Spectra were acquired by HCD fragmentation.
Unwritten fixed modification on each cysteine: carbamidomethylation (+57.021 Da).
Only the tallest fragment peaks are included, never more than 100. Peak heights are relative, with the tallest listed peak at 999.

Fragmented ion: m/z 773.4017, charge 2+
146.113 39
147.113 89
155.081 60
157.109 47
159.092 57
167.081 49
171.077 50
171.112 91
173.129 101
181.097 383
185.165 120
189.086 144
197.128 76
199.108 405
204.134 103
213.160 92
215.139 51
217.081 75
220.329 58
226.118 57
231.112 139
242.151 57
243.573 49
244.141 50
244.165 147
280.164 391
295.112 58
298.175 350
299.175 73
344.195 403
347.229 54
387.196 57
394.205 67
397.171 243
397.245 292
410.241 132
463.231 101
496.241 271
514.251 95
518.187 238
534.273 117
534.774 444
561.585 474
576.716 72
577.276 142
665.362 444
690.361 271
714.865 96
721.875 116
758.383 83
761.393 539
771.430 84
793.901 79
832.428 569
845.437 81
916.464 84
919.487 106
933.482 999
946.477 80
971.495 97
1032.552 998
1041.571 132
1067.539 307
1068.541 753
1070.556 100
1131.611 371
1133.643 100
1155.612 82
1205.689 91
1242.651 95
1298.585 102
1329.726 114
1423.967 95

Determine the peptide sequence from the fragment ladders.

The neutral mass of the precursor (m/z 773.4017, 2+) is 1544.789 Da.

Beginning at water plus a proton (19.018), read the y ions from the C-terminus:
y1 147.113: +128.095 = K
y2 204.134: +57.021 = G
y4 463.231: +259.097 = a gap consistent with C(+57.02) + V, or M + Q
y5 577.276: +114.045 = N
y6 690.361: +113.085 = L/I
y7 761.393: +71.032 = A
y8 832.428: +71.035 = A
y9 933.482: +101.054 = T
y10 1032.552: +99.070 = V
y11 1131.611: +99.059 = V
y13 1329.726: +198.115 = a gap consistent with P + T
Subtracting the last y ion from MH+: 216.07 = a gap consistent with D + T, or E + S

Stepping through the b ions from the N-terminus, beginning from a proton (1.007):
b2 217.081: +216.074 = a gap consistent with D + T, or E + S
b 514.251: +297.170 = a gap of unknown composition

The steps fix [gap 216.074][gap 198.115]VVTAALN[gap 259.097]GK, where a mass stands for residues that they leave open. L stands for leucine or isoleucine, which have the same mass.

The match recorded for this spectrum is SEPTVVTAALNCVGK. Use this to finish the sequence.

SE accounts for the 216.074 gap (calc. 216.075).
PT accounts for the 198.115 gap (calc. 198.100).
C(cam)V accounts for the 259.097 gap (calc. 259.099).
The peptide's calculated mass is 1544.787 Da.

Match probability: 99%
Explained peaks:
| m/z | ion |
|---|---|
| 147.113 | y1 |
| 204.134 | y2 |
| 463.231 | y4 |
| 577.276 | y5 |
| 690.361 | y6 |
| 761.393 | y7 |
| 832.428 | y8 |
| 933.482 | y9 |
| 1032.552 | y10 |
| 1131.611 | y11 |
| 1329.726 | y13 |
| 665.362 | y13++ |
| 217.081 | b2 |
| 514.251 | b5 |
| 916.464 | y9-NH3 |
| 397.171 | b4-H2O |
| 496.241 | b5-H2O |
| 189.086 | a2 |
| 171.112 | internal PT-CO |
| 181.097 | internal PT-H2O |
| 199.108 | internal PT |
| 280.164 | internal PTV-H2O |
| 298.175 | internal PTV |
| 397.245 | internal PTVV |